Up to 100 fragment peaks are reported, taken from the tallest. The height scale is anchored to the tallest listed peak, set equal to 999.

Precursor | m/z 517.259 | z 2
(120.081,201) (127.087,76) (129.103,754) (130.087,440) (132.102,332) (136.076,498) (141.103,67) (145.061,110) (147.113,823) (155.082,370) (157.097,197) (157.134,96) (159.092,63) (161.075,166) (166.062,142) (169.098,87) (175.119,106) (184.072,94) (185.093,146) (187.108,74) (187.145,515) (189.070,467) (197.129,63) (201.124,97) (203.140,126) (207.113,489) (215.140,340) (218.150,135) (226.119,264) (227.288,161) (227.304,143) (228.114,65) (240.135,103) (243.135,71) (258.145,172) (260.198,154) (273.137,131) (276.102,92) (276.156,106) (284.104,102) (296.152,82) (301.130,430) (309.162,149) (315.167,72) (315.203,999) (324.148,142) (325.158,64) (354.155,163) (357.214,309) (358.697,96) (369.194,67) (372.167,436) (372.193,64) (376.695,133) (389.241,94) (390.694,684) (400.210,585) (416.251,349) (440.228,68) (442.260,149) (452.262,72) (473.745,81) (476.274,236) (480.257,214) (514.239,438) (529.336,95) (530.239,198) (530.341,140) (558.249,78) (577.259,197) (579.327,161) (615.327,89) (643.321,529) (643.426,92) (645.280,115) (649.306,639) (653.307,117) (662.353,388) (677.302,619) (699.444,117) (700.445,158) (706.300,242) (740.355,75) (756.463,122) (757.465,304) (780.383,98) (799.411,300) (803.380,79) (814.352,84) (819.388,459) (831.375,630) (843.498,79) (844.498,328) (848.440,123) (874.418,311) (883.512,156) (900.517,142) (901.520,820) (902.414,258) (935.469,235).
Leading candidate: SFHWSLEK (prob. 99%)
Elemental formula: C49H68N12O13 | Calculated monoisotopic mass: 1032.5029 Da | Matched intensity: 24% | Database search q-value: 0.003 | Cleavage: one end was not made by the enzyme | Order not fixed by the main ion series: none
Peaks accounted for:
147.113	y1 +K
276.156	y2 +E
389.241	y3 +L
476.274	y4 +S
662.353	y5 +W
799.411	y6 +H
400.210	y6++
473.745	y7++ +F
372.167	b3 +SFH
558.249	b4 +W
645.280	b5 +S
129.103	y1-H2O
130.087	y1-NH3
258.145	y2-H2O
354.155	b3-H2O
740.355	b6-H2O
207.113	a2
120.081	imm. F
159.092	imm. W

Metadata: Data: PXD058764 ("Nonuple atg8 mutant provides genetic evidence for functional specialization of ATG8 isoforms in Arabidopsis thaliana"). The sample was obtained from Arabidopsis thaliana. Recorded for this sample: strain: Col-0; material: seedlings, 7-day-old; extract: streptavidin pull-down of biotinylated proteins, on-bead trypsin digest. Enzymatic digestion was performed using trypsin. Mass spectrometer: Orbitrap Exploris 480. Fragmentation method: HCD.